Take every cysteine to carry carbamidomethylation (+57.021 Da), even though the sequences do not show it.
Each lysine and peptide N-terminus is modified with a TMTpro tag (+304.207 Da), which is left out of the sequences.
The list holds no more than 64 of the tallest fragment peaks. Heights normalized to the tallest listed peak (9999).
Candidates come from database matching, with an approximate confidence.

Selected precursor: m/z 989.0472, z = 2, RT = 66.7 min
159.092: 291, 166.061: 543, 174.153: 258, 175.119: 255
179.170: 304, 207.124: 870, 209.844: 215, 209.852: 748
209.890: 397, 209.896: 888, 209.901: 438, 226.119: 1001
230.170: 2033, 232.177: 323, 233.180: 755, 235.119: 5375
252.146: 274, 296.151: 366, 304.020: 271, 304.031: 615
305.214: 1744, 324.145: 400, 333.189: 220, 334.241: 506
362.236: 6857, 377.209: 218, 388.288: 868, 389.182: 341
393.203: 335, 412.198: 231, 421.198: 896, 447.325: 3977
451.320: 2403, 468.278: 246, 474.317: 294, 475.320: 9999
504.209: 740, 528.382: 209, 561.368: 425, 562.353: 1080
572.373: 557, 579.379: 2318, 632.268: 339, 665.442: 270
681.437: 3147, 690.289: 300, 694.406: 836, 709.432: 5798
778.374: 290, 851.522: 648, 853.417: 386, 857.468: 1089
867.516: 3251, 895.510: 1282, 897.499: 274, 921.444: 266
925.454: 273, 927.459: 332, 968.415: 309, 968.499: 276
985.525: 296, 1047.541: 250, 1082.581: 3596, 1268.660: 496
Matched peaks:
159.09	immonium W
207.12	internal-PH-CO
226.12	internal-PQ
235.12	internal-PH
296.15	internal-HW-CO
305.21	tag ion
324.15	internal-HW
334.24	a1+
362.24	b1+
389.18	internal-PQY
412.20	internal-WPQ
421.20	internal-PHW
447.33	a2+
451.32	y1+
475.32	b2+
504.21	internal-PQYD
561.37	y2-H2O+
562.35	y2-NH3+
572.37	b3+
579.38	y2+
632.27	internal-PQYDQ
681.44	a4+
694.41	y3+
709.43	b4+
857.47	y4+
867.52	a5+
895.51	b5+
968.50	y5-NH3+
985.53	y5+
1082.58	y6+
1268.66	y7+
Leading candidate: GLPHWPQYDQK
Confidence in the match: 0.99
Modifications: only the fixed ones
Elemental formula: C80[13C]14H139N19[15N]4O23
Explained intensity: 81%
Cleavages seen: 10 of 10
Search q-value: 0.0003
Order not fixed by the main ion series: none

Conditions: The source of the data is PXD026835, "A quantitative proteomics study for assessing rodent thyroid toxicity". Taxonomy: Rattus norvegicus. The digesting enzyme was trypsin. Fragmentation by HCD; spectra measured on Q Exactive HF.